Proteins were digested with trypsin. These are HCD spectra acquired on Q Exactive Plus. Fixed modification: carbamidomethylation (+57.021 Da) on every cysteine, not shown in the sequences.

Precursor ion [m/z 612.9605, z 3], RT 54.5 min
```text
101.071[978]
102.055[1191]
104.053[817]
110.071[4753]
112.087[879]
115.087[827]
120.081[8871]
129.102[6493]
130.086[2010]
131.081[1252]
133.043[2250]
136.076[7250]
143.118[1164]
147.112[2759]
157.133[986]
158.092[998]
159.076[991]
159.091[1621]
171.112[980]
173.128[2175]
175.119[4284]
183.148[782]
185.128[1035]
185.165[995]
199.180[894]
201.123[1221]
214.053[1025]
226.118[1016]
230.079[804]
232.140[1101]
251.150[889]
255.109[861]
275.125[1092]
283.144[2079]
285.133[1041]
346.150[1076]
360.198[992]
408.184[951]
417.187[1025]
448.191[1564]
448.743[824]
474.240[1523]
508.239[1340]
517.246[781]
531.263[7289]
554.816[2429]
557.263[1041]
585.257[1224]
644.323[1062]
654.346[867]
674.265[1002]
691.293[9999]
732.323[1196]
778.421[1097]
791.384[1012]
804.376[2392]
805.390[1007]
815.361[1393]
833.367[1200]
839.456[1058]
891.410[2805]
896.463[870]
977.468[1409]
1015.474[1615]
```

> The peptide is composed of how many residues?
The peptide is 15 residues long.

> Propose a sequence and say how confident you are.
YFHHFTLSLCGNQGR
Reliability: confident

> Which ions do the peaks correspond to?
175.119	y1
232.140	y2
360.198	y3
474.240	y4
531.263	y5
691.293	y6
346.150	y6 2+
804.376	y7
891.410	y8
585.257	b4
732.323	b5
833.367	b6
417.187	b6 2+
517.246	b8 2+
158.092	y1-NH3
674.265	y6-NH3
815.361	b6-H2O
408.184	b6-H2O 2+
1015.474	b8-H2O
508.239	b8-H2O 2+
283.144	a2
557.263	a4
173.128	int(LS-CO)
201.123	int(LS)
275.125	int(HH)
285.133	int(FH)
101.071	imm Q
110.071	imm H
112.087	imm R-NH3
120.081	imm F
133.043	imm C(cam)
136.076	imm Y

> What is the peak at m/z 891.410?
m/z 891.410 is assigned as y8, that is, the last 8 residues (SLCGNQGR), charge 1+.